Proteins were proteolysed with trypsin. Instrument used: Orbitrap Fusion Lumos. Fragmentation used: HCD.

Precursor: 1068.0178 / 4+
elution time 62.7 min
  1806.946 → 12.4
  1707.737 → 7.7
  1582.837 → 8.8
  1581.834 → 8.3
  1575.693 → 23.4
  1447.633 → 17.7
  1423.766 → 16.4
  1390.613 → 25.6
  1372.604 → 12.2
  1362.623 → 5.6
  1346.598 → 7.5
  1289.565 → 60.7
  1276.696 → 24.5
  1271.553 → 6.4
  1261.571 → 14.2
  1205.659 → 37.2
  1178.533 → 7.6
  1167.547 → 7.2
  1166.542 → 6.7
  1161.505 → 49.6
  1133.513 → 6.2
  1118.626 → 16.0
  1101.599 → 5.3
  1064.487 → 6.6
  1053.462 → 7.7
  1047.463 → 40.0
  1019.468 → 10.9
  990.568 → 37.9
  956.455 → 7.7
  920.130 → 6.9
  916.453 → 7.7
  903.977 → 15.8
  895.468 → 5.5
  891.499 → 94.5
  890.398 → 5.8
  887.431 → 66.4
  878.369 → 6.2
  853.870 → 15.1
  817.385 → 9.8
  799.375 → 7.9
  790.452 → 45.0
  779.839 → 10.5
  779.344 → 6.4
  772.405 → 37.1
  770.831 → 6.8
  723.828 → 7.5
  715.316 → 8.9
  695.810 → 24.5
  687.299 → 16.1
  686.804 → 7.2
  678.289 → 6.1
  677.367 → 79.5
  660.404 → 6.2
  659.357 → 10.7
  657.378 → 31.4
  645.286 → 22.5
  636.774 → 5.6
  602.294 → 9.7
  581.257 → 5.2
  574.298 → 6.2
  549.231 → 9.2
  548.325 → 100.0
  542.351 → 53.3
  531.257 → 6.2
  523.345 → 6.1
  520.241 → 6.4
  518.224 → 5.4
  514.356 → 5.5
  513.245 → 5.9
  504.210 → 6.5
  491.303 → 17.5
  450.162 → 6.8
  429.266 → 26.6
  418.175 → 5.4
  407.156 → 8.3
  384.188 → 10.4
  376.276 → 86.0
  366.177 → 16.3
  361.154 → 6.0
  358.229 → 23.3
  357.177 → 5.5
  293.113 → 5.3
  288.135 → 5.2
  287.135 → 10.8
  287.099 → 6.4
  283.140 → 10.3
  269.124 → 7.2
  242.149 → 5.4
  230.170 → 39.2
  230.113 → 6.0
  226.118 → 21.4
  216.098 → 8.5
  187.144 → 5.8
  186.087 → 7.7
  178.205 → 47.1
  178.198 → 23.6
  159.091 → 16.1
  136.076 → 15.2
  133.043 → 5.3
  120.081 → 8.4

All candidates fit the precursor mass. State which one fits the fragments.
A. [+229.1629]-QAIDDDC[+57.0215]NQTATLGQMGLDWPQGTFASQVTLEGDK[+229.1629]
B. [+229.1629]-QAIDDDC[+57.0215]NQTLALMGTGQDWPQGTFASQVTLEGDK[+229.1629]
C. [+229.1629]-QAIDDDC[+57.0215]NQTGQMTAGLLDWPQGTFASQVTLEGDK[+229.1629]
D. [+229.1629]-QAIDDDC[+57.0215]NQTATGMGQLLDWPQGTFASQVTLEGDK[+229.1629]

Select C ([+229.1629]-QAIDDDC[+57.0215]NQTGQMTAGLLDWPQGTFASQVTLEGDK[+229.1629]). Number of matched b and y ions: 24 for A, 24 for B, 26 for C and 24 for D.

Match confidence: confident
Fragment assignments: 120.081 [imm F], 133.043 [imm C(cam)], 159.091 [imm W], 186.087 [int GQ], 216.098 [int SQ], 226.118 [int PQ], 230.113 [int QT], 230.170 [cleaved tag], 242.149 [int AGL], 269.124 [int QTG-H2O], 283.140 [int PQG], 287.135 [int QTG], 358.229 [b1], 361.154 [int QMT], 376.276 [y1], 384.188 [int PQGT], 418.175 [int TGQM], 429.266 [b2], 491.303 [y2], 514.356 [a3], 531.257 [int PQGTF], 542.351 [b3], 548.325 [y3], 602.294 [int PQGTFA], 657.378 [b4], 659.357 [y4-H2O], 677.367 [y4], 772.405 [b5], 790.452 [y5], 887.431 [b6], 891.499 [y6], 895.468 [y15-NH3 2+], 903.977 [y15 2+], 990.568 [y7], 1019.468 [a7], 1047.463 [b7], 1101.599 [y8-NH3], 1118.626 [y8], 1133.513 [a8], 1161.505 [b8], 1205.659 [y9], 1261.571 [a9], 1271.553 [b9-H2O], 1276.696 [y10], 1289.565 [b9], 1362.623 [a10], 1372.604 [b10-H2O], 1390.613 [b10], 1423.766 [y11], 1447.633 [b11], 1575.693 [b12], 1581.834 [y13], 1582.837 [y13 13C], 1806.946 [y15]